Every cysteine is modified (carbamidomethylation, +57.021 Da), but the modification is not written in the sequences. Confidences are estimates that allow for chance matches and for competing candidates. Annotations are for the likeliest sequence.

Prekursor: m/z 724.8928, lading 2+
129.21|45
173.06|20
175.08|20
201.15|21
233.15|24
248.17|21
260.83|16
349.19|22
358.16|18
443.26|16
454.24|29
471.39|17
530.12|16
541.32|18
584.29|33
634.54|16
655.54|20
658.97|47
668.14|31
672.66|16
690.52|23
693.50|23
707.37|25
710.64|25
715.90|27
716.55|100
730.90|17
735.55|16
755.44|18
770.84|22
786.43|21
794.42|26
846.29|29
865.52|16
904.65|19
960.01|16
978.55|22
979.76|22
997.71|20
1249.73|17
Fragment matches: 248.17 = y2 +DN | 794.42 = y7 | 865.52 = y8 +A | 978.55 = y9 +L | 1249.73 = y12 +ASL | 358.16 = b4 | 471.39 = b5 +L | 584.29 = b6 +L | 655.54 = b7 +A | 997.71 = b10 +DKV | 658.97 = b13++ +GFD | 454.24 = b5-NH3 | 979.76 = b10-H2O | 715.90 = p-H2O++
Top hit: KAASLLADKVGFDN - 0.99
Modifications: none
Chemical formula: C64H105N17O21
Mass error: +2.7 ppm
Intensity explained: 35%
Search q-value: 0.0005
Neutral mass: 1447.771 Da
Order taken from the database: K1-A2, A3-S4, D8-V10, G11-F12

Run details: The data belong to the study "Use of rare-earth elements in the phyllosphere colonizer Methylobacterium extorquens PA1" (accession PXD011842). Sample species: Methylorubrum extorquens PA1. Sample details: strain: PA1; material: bacterial cells. The enzyme used for digestion was trypsin. Run on Orbitrap Fusion, fragmented with HCD. Fragment tolerance: 0.5 m/z.